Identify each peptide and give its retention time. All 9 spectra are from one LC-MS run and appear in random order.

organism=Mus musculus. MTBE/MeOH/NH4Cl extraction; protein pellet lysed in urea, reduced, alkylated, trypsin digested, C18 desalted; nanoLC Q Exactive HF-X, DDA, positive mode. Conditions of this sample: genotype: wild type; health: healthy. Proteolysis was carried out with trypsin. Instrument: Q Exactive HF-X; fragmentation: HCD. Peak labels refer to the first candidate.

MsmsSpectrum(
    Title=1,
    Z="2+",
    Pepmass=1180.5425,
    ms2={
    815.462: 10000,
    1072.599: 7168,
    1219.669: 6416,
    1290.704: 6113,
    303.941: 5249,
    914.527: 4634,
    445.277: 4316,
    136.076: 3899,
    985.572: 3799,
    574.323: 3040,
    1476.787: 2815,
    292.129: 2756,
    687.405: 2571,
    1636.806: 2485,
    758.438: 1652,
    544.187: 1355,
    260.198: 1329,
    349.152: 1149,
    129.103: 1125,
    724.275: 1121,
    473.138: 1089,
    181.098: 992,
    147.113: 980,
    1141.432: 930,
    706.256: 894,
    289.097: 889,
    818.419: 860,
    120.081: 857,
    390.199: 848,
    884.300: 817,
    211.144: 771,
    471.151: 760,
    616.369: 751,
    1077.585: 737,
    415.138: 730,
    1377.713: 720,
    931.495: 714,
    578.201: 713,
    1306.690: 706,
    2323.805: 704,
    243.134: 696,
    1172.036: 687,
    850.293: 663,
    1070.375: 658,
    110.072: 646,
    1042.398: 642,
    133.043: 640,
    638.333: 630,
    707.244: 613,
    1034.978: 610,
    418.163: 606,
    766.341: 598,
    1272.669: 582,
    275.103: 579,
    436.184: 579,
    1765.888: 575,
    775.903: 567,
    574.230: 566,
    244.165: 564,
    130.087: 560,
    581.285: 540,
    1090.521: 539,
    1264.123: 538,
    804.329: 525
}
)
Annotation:
mz,ion
147.113,y1 +K
260.198,y2 +L
445.277,y4 +GQ
574.323,y5 +E
687.405,y6 +L
758.438,y7 +A
815.462,y8 +G
914.527,y9 +V
985.572,y10 +A
1072.599,y11 +S
1219.669,y12 +F
1290.704,y13 +A
1476.787,y14 +W
1636.806,y15 +C(cam)
1034.978,y20++
292.129,b2 +YQ
349.152,b3 +G
436.184,b4 +S
724.275,b7 +C(cam)GA
884.300,b8 +C(cam)
1070.375,b9 +W
1141.432,b10 +A
129.103,y1-H2O
130.087,y1-NH3
275.103,b2-NH3
578.201,b5-H2O
706.256,b7-H2O
707.244,b7-NH3
1172.036,prec-NH3++
243.134,int LE
289.097,int C(cam)GA
120.081,F immonium
133.043,C(cam) immonium
136.076,Y immonium
Putative peptide: YQGSC(cam)GAC(cam)WAFSAVGALEGQLK (prob. 0.99)
Recorded at 111.9 min

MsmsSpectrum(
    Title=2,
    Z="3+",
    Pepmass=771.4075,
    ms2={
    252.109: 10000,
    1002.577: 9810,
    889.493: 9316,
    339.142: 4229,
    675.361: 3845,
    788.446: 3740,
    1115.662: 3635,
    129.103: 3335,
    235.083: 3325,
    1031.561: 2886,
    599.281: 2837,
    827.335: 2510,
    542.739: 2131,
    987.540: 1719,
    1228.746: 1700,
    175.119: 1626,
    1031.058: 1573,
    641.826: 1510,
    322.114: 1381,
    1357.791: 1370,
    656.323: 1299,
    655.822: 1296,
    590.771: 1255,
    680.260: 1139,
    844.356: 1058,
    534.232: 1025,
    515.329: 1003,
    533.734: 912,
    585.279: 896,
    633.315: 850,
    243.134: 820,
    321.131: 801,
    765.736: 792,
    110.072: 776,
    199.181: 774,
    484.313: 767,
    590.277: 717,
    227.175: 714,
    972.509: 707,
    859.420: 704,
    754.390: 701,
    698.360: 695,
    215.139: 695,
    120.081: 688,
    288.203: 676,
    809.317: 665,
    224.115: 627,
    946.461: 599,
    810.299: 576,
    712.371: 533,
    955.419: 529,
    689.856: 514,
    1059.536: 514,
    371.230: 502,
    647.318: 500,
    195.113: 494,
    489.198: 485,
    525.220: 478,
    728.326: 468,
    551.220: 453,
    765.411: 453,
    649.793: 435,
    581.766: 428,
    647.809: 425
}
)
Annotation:
mz,ion
175.119,y1 +R
288.203,y2 +I
515.329,y4 +NL
675.361,y5 +C(cam)
788.446,y6 +L
889.493,y7 +T
1002.577,y8 +L
1115.662,y9 +I
1228.746,y10 +L
1357.791,y11 +E
987.540,y16++
1031.058,y17++ +S
252.109,b2 +NH
339.142,b3 +S
551.220,b5 +PD
680.260,b6 +E
827.335,b7 +F
955.419,b8 +K
542.739,b9++ +E
599.281,b10++ +L
655.822,b11++ +I
712.371,b12++ +L
235.083,b2-NH3
321.131,b3-H2O
322.114,b3-NH3
809.317,b7-H2O
810.299,b7-NH3
533.734,b9-H2O++
590.277,b10-H2O++
590.771,b10-NH3++
224.115,a2
765.411,prec-H2O+++
765.736,prec-NH3+++
199.181,int LI-CO
215.139,int LT
227.175,int LI
243.134,int EL
371.230,int KEL
484.313,int KELI
489.198,int PDEF
110.072,H immonium
120.081,F immonium
534.232,b9-H2O++ iso1
656.323,b11++ iso1
1031.561,y17++ iso1
Putative peptide: NHSPDEFKELILTLC(cam)NLIR (prob. 0.99)
Recorded at 129.1 min

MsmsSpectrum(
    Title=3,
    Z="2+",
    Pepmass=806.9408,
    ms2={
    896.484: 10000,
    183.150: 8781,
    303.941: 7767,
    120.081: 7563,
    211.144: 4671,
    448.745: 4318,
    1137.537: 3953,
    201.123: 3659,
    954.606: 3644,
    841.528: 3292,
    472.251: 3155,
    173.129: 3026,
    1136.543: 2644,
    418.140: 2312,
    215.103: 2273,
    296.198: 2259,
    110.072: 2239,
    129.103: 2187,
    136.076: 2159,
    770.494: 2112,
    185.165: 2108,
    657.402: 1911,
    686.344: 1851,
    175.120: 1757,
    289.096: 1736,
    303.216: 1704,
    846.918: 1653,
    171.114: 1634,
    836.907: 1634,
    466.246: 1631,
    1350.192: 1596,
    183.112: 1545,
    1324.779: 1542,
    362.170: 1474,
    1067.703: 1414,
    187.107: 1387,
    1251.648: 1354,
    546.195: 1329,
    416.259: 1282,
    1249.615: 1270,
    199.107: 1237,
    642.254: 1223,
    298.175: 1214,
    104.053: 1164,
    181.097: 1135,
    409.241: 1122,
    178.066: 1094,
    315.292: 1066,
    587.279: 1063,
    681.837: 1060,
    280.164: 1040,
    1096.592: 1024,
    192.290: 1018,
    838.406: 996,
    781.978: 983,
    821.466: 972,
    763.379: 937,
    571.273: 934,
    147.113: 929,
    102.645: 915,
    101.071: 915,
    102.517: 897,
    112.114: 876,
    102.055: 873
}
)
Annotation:
mz,ion
175.120,y1 +R
416.259,y4 +ALG
657.402,y6 +LQ
770.494,y7 +L
841.528,y8 +A
954.606,y9 +L
1067.703,y10 +L
1324.779,y12 +EQ
289.096,b2 +C(cam)Q
418.140,b3 +E
546.195,b4 +Q
642.254,b5-NH3
1251.648,b11-NH3
101.071,Q immonium
102.055,E immonium
Putative peptide: C(cam)QEQLLALLQALGR (prob. 0.90)
Recorded at 118.0 min

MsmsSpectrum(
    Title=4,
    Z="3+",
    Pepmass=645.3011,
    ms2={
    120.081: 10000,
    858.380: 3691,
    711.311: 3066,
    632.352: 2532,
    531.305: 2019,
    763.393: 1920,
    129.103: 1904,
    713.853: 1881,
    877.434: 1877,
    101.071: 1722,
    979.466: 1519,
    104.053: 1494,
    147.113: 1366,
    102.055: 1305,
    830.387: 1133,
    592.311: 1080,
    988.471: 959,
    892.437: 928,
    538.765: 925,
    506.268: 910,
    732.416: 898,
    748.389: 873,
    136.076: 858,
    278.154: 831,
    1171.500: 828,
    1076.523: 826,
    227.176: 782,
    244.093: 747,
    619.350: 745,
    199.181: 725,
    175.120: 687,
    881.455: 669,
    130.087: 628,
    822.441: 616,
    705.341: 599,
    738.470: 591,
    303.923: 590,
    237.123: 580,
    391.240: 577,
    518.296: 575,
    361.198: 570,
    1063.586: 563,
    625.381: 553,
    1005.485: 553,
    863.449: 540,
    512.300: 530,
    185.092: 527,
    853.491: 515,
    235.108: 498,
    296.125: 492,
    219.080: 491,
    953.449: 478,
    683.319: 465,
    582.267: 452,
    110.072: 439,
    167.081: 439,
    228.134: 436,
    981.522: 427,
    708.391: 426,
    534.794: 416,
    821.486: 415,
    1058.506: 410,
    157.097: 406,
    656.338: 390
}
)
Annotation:
mz,ion
175.120,y1 +R
361.198,y2 +W
531.305,y4 +GI
632.352,y5 +T
763.393,y6 +M
892.437,y7 +E
979.466,y8 +S
1076.523,y9 +P
538.765,y9++
582.267,b4
711.311,b5 +E
858.380,b6 +F
1171.500,b9 +PSE
1058.506,y9-H2O
683.319,a5
830.387,a6
157.097,int PS-CO
167.081,int PS-H2O
185.092,int PS
102.055,E immonium
104.053,M immonium
120.081,F immonium
136.076,Y immonium
Putative peptide: YRDFEFPSEMTGIWR (prob. 0.99)
Likely also present: KFVHLLDQSDQDFQEELDLMK, 4+, precursor 645.32. Ions: y1 147.113, y2 278.154, y3 391.240, y4 506.268, b4 512.300, y5 619.350, b5 625.381, b6 738.470, y6 748.389, b7 853.491, y7 877.434
Recorded at 97.5 min

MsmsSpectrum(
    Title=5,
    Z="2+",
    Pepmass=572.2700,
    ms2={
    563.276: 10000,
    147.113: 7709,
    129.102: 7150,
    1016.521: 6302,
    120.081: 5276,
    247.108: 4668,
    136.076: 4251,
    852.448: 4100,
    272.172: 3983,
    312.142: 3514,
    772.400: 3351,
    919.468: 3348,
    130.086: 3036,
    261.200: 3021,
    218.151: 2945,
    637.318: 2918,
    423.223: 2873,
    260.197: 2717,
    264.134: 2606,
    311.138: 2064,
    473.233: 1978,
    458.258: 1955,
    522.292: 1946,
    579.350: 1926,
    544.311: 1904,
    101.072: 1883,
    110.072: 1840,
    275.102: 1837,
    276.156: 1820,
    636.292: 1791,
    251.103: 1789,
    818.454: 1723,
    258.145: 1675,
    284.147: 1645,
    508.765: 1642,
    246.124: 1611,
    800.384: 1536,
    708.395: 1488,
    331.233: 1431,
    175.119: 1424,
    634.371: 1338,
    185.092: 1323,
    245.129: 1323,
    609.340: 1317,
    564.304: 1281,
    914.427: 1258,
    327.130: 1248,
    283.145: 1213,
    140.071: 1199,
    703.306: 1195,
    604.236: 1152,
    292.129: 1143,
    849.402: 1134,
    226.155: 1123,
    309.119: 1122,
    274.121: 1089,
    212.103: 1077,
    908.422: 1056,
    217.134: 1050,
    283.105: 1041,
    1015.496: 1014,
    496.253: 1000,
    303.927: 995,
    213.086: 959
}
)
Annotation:
mz,ion
147.113,y1 +K
276.156,y2 +E
423.223,y3 +F
522.292,y4 +V
637.318,y5 +D
800.384,y6 +Y
914.427,y7 +N
129.102,y1-H2O
130.086,y1-NH3
258.145,y2-H2O
212.103,b2-H2O
213.086,b2-NH3
327.130,b3-NH3
604.236,b5-H2O
703.306,b6-H2O
101.072,a1
120.081,F immonium
136.076,Y immonium
Putative peptide: QTNYDVFEK (prob. 0.99)
Likely also present: KPFYLYTGR, 2+, precursor 572.81. Ions: y1 175.119, b2 226.155, y4 496.253, y5 609.340, y6 772.400, y7 919.468, y8 1016.521
Recorded at 57.0 min

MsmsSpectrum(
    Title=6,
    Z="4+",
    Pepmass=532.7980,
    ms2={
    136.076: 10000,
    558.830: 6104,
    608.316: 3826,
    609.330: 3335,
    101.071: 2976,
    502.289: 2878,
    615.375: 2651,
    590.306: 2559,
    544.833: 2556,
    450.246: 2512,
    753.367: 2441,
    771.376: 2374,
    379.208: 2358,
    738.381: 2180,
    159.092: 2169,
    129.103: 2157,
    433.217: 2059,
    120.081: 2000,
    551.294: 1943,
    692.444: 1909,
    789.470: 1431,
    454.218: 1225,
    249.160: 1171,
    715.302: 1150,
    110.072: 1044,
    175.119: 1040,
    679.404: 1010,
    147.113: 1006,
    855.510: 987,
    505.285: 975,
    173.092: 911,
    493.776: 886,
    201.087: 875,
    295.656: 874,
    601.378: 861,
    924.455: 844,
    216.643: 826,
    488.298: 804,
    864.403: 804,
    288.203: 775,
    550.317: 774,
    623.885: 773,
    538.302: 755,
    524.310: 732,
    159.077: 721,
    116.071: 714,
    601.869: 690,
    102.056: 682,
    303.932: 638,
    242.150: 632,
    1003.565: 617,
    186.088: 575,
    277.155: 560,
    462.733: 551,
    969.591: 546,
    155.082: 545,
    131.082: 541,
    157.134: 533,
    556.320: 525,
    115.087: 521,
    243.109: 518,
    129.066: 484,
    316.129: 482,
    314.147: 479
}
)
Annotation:
mz,ion
175.119,y1 +R
379.208,y3 +GF
450.246,y4 +A
551.294,y5 +T
608.316,y6 +G
771.376,y7 +Y
159.077,b2 +SA
1003.565,b10
502.289,b10++
558.830,b11++ +I
615.375,b12++ +L
679.404,b13++ +Q
433.217,y4-NH3
590.306,y6-H2O
295.656,y6-H2O++
753.367,y7-H2O
493.776,b10-NH3++
131.082,a2
129.066,int AG
155.082,int TA-H2O
173.092,int TA
186.088,int QG
242.150,int LQ
101.071,Q immonium
110.072,H immonium
120.081,F immonium
136.076,Y immonium
Putative peptide: SALHAKPQGLILQYGTAGFR (prob. 0.99)
Recorded at 75.6 min

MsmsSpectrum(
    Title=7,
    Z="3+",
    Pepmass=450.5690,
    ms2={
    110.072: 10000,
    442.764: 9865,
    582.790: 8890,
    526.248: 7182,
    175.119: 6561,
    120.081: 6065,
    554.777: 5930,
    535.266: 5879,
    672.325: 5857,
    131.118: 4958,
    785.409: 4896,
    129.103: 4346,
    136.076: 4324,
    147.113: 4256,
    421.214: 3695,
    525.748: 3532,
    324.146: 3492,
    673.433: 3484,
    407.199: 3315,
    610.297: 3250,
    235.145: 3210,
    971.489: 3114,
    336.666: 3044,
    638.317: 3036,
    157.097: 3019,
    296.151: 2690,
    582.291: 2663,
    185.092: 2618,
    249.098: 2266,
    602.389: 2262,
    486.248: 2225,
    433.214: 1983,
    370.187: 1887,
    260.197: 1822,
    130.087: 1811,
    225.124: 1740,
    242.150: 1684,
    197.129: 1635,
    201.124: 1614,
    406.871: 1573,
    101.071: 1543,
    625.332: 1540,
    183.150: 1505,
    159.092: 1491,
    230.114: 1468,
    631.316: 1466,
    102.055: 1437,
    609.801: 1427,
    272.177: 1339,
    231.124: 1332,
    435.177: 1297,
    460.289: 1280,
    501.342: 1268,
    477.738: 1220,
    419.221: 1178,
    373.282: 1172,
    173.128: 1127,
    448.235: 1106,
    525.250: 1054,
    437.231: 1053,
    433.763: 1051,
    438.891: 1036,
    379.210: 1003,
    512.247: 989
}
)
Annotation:
mz,ion
175.119,y1 +R
448.235,y3 +C(cam)L
535.266,y4 +S
672.325,y5 +H
336.666,y5++
785.409,y6 +I
971.489,y7 +W
486.248,y7++
554.777,y8++ +H
370.187,y8+++
242.150,b2 +LQ
379.210,b3 +H
477.738,y7-NH3++
609.801,y9-H2O++
610.297,y9-NH3++
225.124,b2-NH3
437.231,int HWI
101.071,Q immonium
110.072,H immonium
159.092,W immonium
Putative peptide: LQHWIHSC(cam)LR (prob. 0.99)
Recorded at 46.2 min

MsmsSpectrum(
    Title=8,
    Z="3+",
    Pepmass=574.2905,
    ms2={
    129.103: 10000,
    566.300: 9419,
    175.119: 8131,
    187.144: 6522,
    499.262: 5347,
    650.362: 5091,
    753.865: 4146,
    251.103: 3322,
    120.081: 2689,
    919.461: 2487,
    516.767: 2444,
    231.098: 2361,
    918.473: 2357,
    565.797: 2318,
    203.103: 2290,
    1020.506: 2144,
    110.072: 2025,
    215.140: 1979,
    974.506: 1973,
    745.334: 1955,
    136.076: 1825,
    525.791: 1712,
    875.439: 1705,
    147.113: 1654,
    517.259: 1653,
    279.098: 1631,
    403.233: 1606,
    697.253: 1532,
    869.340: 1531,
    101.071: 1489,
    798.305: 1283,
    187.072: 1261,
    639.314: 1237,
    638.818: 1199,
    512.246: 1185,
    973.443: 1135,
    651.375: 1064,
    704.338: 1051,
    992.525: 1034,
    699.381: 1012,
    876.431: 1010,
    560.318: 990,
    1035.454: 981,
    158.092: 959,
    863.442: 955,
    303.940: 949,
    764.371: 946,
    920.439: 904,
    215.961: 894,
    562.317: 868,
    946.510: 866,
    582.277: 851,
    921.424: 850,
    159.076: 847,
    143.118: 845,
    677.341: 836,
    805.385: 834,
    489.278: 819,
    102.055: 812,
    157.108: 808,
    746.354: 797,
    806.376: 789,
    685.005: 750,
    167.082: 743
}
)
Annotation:
mz,ion
175.119,y1 +R
489.278,y4 +EGK
560.318,y5 +A
1035.454,y9
582.277,y10++ +K
638.818,y11++ +L
753.865,y13++ +TE
215.140,b2 +TL
157.108,y1-H2O
158.092,y1-NH3
187.144,a2
102.055,E immonium
639.314,y11++ iso1
Putative peptide: TLTELKDDMNAEGKR (prob. 0.99)
Likely also present: RLNDFASAVR, 2+, precursor 574.81. Ions: b4 499.262, y6 650.362, b8 875.439, b9 974.506
Recorded at 50.6 min

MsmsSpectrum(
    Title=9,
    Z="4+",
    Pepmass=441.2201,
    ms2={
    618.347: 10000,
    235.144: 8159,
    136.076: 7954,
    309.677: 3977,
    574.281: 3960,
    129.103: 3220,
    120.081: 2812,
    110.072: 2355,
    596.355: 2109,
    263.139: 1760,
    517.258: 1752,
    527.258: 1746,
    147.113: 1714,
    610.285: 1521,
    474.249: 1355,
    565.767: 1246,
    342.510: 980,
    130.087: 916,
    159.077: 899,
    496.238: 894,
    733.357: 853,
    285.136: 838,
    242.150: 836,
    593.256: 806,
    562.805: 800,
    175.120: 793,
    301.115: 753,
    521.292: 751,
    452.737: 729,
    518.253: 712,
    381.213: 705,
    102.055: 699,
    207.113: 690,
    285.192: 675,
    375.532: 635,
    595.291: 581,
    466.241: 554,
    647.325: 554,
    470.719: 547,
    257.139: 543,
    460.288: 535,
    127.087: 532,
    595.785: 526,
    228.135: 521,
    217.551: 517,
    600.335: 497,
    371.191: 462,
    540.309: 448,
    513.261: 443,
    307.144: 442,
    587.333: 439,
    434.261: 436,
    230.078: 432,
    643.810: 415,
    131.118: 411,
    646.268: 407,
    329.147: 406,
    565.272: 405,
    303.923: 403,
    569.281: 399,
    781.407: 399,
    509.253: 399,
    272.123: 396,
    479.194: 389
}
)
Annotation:
mz,ion
147.113,y1 +K
381.213,y3 +AY
496.238,y4 +D
610.285,y5 +N
574.281,y10++
285.136,b2 +HF
470.719,b8++
527.258,b9++ +L
129.103,y1-H2O
130.087,y1-NH3
593.256,y5-NH3
565.767,y10-NH3++
518.253,b9-H2O++
257.139,a2
301.115,int NDA
329.147,int VND
110.072,H immonium
120.081,F immonium
136.076,Y immonium
Putative peptide: HFSDKHSTLVNDAYK (prob. 0.99)
Likely also present: VYPSSLSK, 2+, precursor 440.74. Ions: b2 263.139, y4 434.261, y5 521.292, y6 618.347, y7 781.407
Recorded at 38.4 min